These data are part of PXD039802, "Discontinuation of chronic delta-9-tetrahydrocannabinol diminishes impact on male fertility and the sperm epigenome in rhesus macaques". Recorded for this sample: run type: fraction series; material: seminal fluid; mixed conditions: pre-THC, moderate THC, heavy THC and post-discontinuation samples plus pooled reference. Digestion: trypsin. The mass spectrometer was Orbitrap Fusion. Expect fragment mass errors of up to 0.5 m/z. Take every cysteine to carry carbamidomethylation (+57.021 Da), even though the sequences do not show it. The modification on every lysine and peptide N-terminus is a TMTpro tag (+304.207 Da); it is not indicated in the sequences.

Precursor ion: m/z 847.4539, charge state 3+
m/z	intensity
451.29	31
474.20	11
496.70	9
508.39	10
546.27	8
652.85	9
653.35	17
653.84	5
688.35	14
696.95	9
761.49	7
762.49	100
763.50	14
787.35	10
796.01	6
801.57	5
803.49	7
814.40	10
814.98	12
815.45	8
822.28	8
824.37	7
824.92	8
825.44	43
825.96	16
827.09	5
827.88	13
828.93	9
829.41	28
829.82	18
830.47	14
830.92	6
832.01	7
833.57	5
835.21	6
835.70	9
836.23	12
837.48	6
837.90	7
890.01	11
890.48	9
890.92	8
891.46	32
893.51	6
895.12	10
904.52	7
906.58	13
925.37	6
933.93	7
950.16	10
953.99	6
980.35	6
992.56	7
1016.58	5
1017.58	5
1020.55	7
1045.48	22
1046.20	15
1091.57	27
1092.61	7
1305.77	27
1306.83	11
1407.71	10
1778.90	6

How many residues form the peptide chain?
The peptide is 17 residues long.

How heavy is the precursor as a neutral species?
2539.340 Da; that is (m/z − 1.00728) times 3.

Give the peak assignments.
{"y1+": 451.29, "y4+": 762.49, "y5+": 891.46, "y6+": 1020.55, "y12++": 824.92, "y14++": 953.99, "b5+": 893.51, "b6+": 992.56, "b6++": 496.70, "b7+": 1091.57, "b7++": 546.27, "b9+": 1305.77, "b9++": 653.35, "b10++": 696.95, "b12++": 825.44, "b13+": 1778.90, "b13++": 890.01, "b10-H2O++ or b10-NH3++": 688.35, "y4+ 13C": 763.50, "b7+ 13C": 1092.61, "b9+ 13C": 1306.83}

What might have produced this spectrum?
{"EVTCVVVDVSQEEPDVK": "near certain, 99%"}

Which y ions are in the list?
y1, y4, y5, y6, y12 and y14.

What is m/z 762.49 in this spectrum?
mz=762.49; ion=y4+; description=the last 4 residues (PDVK), charge 1+